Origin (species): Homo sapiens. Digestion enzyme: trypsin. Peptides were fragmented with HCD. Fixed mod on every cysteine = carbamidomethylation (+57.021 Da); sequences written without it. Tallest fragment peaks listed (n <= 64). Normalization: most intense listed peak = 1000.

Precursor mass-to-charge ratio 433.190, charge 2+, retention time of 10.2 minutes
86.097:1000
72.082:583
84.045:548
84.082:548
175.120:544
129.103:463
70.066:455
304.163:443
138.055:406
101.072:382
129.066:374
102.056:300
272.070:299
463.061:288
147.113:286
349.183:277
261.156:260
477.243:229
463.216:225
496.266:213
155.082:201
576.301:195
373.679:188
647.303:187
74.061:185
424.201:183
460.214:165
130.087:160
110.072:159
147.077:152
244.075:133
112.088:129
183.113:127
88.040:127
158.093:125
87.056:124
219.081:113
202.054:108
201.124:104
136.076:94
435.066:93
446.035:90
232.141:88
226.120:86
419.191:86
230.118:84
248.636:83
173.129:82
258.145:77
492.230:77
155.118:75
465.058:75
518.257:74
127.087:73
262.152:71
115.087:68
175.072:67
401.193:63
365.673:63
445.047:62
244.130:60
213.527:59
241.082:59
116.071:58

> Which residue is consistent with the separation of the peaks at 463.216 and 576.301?
Between the peaks lies a gap of 113.085, matching leucine or isoleucine (L/I), for which the residue mass is 113.084.

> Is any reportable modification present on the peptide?
No, none to report.

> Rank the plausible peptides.
ECISDNK, confident

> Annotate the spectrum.
ion	m/z
E-18 immonium	84.045
K-17 immonium	84.082
L/I immonium	86.097
N immonium	87.056
D immonium	88.040
a1	102.056
y1-18	129.103
y1-17	130.087
y1	147.113
y2-17	244.130
y2	261.156
b2-18	272.070
y4	463.216
y5	576.301

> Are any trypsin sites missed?
Missed sites: 0.